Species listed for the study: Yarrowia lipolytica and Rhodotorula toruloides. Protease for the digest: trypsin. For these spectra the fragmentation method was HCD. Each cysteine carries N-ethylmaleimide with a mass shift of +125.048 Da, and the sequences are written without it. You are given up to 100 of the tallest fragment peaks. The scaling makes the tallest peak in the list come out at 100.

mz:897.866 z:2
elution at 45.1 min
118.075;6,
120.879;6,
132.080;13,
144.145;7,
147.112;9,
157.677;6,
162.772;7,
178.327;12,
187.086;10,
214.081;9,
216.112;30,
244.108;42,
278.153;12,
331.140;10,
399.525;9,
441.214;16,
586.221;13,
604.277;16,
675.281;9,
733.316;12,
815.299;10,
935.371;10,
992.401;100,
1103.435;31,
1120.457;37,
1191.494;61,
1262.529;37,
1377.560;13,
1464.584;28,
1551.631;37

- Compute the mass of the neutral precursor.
  From (m/z − 1.00728) × 2 we get 1793.717 Da.

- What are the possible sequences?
  GWSSDAAQGSDEYYMK - 99%

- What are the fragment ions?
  [(992.401, "y8"), (1191.494, "y10"), (244.108, "b2"), (1120.457, "y9"), (1262.529, "y11"), (1551.631, "y14"), (1103.435, "y9-NH3"), (216.112, "a2"), (1464.584, "y13"), (604.277, "y4"), (441.214, "y3"), (1377.560, "y12"), (586.221, "b6-H2O"), (733.316, "y5"), (278.153, "y2"), (935.371, "y7"), (331.140, "b3"), (147.112, "y1"), (675.281, "b7")]

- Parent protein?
  Glucosidase 2 subunit beta (RHTO0S_05e05710g, A0A061ASM8, Rhodotorula toruloides), residues 1416 to 1431; it is shared, with other genes numbering 1.

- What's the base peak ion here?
  Identity of m/z 992.401: y8 - the last 8 residues (GSDEYYMK), charge 1+.